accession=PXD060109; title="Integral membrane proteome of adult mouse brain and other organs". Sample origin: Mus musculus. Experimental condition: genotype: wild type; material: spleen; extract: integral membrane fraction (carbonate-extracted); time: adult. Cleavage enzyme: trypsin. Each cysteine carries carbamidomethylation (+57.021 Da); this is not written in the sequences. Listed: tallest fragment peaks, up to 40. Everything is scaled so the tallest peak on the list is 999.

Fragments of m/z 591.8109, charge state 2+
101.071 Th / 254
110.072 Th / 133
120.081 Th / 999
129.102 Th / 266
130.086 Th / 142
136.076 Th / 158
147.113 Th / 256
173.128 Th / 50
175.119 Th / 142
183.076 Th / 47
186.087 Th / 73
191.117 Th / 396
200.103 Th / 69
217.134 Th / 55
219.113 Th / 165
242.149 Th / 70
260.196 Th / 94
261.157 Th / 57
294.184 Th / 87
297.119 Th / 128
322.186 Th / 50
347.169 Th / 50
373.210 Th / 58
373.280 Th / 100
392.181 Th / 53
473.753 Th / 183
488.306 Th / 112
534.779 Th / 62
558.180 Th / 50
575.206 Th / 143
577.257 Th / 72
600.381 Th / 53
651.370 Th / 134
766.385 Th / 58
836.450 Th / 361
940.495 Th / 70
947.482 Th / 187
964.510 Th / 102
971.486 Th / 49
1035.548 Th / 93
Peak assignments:
147.11  y1
260.20  y2
373.28  y3
488.31  y4
651.37  y5
836.45  y7
964.51  y8
1035.55  y9
219.11  b2
347.17  b3
129.10  y1-H2O
130.09  y1-NH3
947.48  y8-NH3
473.75  y8-H2O²⁺
191.12  a2
186.09  QG internal
200.10  AQ internal
392.18  YDL internal
101.07  immonium Q
120.08  immonium F
136.08  immonium Y
Ranking: {"FAQGQYDLIK": 0.99}
Mods: none
Calculated mass: 1181.6081 Da
Error: -0.7 ppm
Share of listed intensity explained: 75%
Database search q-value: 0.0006
Measured neutral mass: 1181.607 Da
Termini: one end was not made by the enzyme
Order not fixed by the main ion series: G4-Q5